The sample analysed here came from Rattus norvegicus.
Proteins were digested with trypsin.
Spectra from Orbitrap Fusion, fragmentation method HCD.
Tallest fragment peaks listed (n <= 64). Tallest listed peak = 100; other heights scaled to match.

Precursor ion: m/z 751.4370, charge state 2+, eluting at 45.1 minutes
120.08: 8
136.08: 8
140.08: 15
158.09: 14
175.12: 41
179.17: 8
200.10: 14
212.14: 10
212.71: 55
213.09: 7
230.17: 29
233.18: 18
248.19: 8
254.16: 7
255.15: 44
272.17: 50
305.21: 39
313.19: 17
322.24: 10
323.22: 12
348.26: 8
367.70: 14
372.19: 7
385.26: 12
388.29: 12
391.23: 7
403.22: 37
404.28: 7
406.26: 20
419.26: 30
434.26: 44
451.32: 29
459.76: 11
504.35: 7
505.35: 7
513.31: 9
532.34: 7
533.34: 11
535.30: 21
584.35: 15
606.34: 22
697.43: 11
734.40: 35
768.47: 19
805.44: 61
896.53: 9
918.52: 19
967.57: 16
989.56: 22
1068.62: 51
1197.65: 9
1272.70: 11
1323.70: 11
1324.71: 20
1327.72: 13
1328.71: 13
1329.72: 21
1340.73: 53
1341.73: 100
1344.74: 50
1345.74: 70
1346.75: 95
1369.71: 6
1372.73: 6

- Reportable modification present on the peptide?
  Yes. To be listed: a TMTpro tag on the N-terminus.

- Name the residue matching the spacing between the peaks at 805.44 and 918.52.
  The separation is 113.08, consistent with leucine or isoleucine (L/I) at residue mass 113.08.

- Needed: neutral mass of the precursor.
  M = (m/z − 1.00728) × 2 = 1500.859 Da.

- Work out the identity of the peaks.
  175.12 is y1 +R | 272.17 is y2 +P | 385.26 is y3 +L | 513.31 is y4 +Q | 584.35 is y5 +A | 697.43 is y6 +L | 768.47 is y7 +A | 896.53 is y8 +Q | 967.57 is y9 +A | 1068.62 is y10 +T | 434.26 is b1 +[+304.2071]-E | 535.30 is b2 +T | 606.34 is b3 +A | 734.40 is b4 +Q | 805.44 is b5 +A | 918.52 is b6 +L | 989.56 is b7 +A | 158.09 is y1-NH3 | 254.16 is y2-H2O | 255.15 is y2-NH3 | 406.26 is a1 | 313.19 is internal-QAL | 372.19 is internal-TAQA | 305.21 is tag ion

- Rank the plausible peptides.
  * [+304.2071]-ETAQALAQLPR - 0.99

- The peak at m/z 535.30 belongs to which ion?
  The m/z 535.30 peak is b2, meaning the first 2 residues (ET), charge 1+.

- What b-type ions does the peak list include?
  b1, b2, b3, b4, b5, b6 and b7.

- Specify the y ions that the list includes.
  y1, y2, y3, y4, y5, y6, y7, y8, y9 and y10.